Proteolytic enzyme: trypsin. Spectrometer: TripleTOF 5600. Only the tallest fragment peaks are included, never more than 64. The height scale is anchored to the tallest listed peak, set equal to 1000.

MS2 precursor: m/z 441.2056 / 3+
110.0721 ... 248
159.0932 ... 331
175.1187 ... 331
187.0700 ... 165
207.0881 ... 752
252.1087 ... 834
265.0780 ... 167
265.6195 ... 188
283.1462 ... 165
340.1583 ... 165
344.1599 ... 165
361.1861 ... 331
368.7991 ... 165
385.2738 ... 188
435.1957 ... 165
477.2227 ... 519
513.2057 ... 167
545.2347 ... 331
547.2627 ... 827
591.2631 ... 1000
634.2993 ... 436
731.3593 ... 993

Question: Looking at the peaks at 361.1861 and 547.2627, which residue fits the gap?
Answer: The two peaks differ by 186.0766; this matches tryptophan (W), residue mass 186.0793.

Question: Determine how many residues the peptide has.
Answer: A total of 11 residues.

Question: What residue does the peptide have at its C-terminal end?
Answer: R (arginine).

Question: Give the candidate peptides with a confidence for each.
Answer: HNPQNPSWADR
How sure: very strong

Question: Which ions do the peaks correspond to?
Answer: y1 = 175.12, y3 = 361.19, y4 = 547.26, y5 = 634.30, y6 = 731.36, b2 = 252.11, b4 = 477.22, b5 = 591.26, y3-NH3 = 344.16, y4-NH3++ = 265.62, p-H2O+++ = 435.20, internal-AD = 187.07, imm H = 110.07, imm W = 159.09

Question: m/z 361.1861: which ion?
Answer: Ion y3 is the peak at m/z 361.1861: the last 3 residues (ADR), charge 1+.

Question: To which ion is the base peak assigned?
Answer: At m/z 591.2631 the ion is b5, which denotes the first 5 residues (HNPQN), charge 1+.